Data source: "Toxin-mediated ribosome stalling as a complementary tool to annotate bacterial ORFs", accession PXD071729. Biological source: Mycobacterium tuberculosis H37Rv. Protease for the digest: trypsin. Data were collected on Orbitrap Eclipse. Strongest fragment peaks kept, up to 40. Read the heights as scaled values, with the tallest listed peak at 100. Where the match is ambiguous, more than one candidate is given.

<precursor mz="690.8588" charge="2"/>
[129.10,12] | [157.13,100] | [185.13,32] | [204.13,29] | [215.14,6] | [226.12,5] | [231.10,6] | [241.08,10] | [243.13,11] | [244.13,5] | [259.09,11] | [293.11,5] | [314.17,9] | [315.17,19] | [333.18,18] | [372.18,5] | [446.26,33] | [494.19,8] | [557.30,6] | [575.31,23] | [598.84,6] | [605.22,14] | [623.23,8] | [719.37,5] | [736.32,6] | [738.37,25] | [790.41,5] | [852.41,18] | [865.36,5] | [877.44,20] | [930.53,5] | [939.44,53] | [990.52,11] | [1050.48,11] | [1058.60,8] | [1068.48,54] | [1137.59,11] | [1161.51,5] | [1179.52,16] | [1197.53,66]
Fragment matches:
  719.37 y7+
  790.41 y8+ +A
  877.44 y9+ +S
  990.52 y10+ +L
  1137.59 y11+ +F
  244.13 b2+ +DK
  226.12 b2-H2O+
Top hit: DKFLSAATSSTPR
Confidence: probable, 90%
Elemental formula: C59H97N17O21
Calculated monoisotopic mass: 1379.7045 Da
Intensity explained: 9%
Bond coverage: 5 of 12
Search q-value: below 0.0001
Protein: Immunogenic protein MPT64 (mpt64, P9WIN9)
Measured neutral mass: 1379.703 Da
Stretches of unproven order: D1-K2, A7-R13
Probable co-eluting peptide: ALEESNYELEGK (2+), giving b2+ 185.13, y2+ 204.13, b3+ 314.17, y3+ 333.18, y4+ 446.26, y5+ 575.31, y6+ 738.37, y7+ 852.41, y8+ 939.44, y9+ 1068.48, y10+ 1197.53